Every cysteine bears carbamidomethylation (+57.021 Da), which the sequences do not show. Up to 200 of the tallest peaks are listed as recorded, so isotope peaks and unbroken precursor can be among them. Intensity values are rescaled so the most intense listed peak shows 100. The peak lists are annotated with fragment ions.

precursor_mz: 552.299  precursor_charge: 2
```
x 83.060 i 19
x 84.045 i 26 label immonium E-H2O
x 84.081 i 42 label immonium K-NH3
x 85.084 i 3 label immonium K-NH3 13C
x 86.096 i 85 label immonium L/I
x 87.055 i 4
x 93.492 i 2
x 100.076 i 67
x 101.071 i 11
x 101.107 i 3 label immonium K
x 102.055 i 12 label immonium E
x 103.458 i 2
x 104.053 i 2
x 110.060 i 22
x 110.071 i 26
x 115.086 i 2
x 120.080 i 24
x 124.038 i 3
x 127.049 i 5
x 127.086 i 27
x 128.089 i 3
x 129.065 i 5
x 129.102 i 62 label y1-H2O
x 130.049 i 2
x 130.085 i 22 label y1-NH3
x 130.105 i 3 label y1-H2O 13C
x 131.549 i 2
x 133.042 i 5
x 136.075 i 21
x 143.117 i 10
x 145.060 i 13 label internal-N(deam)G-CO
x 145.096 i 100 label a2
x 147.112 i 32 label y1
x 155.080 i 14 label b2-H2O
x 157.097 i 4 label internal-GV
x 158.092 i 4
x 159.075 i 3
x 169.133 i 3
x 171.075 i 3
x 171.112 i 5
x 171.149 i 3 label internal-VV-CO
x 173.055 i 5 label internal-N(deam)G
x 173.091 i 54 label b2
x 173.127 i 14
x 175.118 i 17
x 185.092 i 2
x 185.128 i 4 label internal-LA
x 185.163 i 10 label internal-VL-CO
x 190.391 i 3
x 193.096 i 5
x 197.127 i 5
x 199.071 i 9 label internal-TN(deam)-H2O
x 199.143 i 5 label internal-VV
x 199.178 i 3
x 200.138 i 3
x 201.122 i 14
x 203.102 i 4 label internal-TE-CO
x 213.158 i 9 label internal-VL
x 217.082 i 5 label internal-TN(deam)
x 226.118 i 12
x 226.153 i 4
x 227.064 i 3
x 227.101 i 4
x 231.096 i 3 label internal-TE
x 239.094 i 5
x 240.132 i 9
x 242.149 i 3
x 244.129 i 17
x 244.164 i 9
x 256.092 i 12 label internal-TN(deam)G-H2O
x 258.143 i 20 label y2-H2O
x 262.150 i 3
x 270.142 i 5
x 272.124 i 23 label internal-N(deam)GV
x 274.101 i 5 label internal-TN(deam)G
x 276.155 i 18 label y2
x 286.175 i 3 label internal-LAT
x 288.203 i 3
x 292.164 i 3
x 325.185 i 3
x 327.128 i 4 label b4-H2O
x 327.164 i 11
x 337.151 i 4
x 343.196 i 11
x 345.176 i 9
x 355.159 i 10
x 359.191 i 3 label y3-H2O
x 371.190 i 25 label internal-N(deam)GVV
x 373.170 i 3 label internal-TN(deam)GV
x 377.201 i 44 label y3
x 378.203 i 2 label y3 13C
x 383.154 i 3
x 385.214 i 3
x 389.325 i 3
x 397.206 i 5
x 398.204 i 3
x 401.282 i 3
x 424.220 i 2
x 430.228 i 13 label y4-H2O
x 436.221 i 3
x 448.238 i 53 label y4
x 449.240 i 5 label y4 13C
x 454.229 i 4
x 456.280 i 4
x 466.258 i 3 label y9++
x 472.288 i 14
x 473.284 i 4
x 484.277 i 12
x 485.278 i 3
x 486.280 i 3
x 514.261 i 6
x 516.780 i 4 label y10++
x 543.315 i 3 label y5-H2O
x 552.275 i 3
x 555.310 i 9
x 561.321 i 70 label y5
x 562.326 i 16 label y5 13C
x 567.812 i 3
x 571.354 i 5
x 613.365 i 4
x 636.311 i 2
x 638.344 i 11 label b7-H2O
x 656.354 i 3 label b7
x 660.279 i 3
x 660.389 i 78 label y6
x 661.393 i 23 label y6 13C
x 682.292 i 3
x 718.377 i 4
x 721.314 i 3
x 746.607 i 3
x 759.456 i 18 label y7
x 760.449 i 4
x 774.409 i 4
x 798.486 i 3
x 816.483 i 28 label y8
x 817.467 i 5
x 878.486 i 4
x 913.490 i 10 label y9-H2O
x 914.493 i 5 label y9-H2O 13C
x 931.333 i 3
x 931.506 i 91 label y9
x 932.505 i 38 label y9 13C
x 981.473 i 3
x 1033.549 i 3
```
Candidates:
- ATN(deam)GVVLATEK (almost certain)
Calculated monoisotopic mass: 1102.5870 Da
Backbone bonds with an ion: 10 of 10
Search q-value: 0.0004
Protein's organism: Mytilus edulis
Neutral mass: 1102.583 Da

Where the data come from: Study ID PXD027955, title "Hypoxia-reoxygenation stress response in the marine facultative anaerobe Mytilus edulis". Taxon: Mytilus edulis. Digested with trypsin. Measurements were performed with Q Exactive as the instrument.